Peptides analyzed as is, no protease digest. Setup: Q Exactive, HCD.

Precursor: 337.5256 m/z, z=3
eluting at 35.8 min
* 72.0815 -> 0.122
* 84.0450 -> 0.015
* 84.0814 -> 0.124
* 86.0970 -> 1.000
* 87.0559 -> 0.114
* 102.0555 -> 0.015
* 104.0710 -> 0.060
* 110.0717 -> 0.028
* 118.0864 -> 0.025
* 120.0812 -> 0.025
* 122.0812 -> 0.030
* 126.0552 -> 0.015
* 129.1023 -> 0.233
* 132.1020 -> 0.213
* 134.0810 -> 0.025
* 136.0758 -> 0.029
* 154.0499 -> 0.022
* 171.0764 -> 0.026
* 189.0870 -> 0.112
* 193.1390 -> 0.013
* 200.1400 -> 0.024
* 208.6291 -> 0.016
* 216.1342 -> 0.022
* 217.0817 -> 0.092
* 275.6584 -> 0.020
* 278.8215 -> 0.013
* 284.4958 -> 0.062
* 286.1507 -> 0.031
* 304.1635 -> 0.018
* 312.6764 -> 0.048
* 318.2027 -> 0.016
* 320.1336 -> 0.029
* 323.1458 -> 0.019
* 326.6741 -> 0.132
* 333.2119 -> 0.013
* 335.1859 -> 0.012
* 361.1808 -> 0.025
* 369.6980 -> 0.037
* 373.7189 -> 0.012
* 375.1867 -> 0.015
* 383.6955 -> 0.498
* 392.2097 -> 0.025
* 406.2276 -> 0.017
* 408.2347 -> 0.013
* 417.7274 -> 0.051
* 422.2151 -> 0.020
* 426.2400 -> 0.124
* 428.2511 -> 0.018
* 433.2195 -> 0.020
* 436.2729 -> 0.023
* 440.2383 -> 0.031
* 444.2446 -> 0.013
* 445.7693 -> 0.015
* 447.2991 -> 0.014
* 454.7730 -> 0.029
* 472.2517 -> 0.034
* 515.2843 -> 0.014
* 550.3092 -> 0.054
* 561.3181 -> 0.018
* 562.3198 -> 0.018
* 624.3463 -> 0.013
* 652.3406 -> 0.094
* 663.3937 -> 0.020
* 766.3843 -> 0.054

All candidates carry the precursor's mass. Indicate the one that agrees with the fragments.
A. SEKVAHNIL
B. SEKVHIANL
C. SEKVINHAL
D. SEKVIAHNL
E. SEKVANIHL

SEKVAHNIL, listed as A.

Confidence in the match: 0.99
Fragment assignments: 132.1020 y1+ +L, 217.0817 b2+ +SE, 444.2446 b4+ +KV, 515.2843 b5+ +A, 652.3406 b6+ +H, 326.6741 b6++, 766.3843 b7+ +N, 383.6955 b7++, 440.2383 b8++ +I, 375.1867 b7-NH3++, 189.0870 a2+, 624.3463 a6+, 323.1458 int(AHN), 422.2151 int(VAHN), 428.2511 int(EKVA), 72.0815 V immonium, 84.0450 E-H2O immonium, 84.0814 K-NH3 immonium, 86.0970 L/I immonium, 87.0559 N immonium, 102.0555 E immonium, 110.0717 H immonium